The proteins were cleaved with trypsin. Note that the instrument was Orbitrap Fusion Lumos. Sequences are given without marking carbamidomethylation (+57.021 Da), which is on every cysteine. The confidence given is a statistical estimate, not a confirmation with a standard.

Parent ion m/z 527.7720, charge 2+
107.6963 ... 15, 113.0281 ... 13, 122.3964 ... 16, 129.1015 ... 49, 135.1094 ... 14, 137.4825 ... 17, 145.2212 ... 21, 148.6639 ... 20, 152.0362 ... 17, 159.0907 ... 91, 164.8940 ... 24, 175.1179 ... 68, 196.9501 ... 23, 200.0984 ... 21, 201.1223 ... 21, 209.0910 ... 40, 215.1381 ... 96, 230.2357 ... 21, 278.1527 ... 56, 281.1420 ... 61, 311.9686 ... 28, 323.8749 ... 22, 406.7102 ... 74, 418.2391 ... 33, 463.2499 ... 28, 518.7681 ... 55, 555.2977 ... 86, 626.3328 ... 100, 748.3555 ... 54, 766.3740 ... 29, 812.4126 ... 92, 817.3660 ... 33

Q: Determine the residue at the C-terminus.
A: Arginine, R.

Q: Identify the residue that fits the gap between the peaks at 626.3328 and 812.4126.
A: The interval measures 186.0798 and matches tryptophan (W), residue mass 186.0793.

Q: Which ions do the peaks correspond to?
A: [(159.0907, "Imm-W"), (175.1179, "y1"), (215.1381, "a2"), (278.1527, "y4 2+"), (406.7102, "y6 2+"), (418.2391, "y3"), (463.2499, "y7 2+"), (518.7681, "parent-H2O 2+"), (555.2977, "y4"), (626.3328, "y5"), (812.4126, "y6")]

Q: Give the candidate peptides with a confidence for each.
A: ELWAHKDR
Posterior probability: 99%